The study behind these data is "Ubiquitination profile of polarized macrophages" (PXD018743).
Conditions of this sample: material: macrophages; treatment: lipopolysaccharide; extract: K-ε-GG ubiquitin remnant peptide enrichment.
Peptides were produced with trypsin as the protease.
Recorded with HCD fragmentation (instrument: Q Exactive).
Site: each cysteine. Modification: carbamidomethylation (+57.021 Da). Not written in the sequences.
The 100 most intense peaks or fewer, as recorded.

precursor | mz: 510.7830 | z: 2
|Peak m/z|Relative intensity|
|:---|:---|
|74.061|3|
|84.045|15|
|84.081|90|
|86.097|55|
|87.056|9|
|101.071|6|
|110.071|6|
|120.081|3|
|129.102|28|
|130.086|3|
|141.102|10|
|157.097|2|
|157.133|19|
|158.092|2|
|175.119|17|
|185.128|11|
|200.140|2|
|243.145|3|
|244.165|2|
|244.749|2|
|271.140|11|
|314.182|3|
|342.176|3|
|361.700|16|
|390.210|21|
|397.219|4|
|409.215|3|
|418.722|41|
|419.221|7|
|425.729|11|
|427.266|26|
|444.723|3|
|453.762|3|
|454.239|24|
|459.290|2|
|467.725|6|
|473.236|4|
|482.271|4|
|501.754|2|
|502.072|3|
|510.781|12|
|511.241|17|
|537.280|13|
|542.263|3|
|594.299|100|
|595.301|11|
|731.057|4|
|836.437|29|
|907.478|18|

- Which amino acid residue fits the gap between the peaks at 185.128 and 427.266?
  They sit 242.138 apart, and that matches lysine (K) with a diglycine remnant of ubiquitin (residue mass 242.138).

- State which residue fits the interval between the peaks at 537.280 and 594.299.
  The gap is 57.019, which matches glycine (G), residue mass 57.021.

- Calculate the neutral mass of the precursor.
  Neutral mass: 1019.551 Da; formula: (m/z − 1.00728) × 2.

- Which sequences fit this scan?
  IAK(gg)GGAYAR
Posterior probability: 99%
Runners-up: none in contention

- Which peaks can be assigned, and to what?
  L/I immonium = 86.10, a2+ = 157.13, y1-NH3+ = 158.09, y1+ = 175.12, b2+ = 185.13, int AK(gg) = 314.18, y3+ = 409.22, y7++ = 418.72, y7++ isotope = 419.22, b3+ = 427.27, y8++ = 454.24, prec++ = 510.78, y5+ = 537.28, y6+ = 594.30, y6+ isotope = 595.30, y7+ = 836.44, y8+ = 907.48

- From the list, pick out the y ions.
  y1, y3, y5, y6, y7 and y8.

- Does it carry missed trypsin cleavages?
  It has none.

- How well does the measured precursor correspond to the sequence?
  A theoretical m/z of 510.7829 puts the error at +0.2 ppm.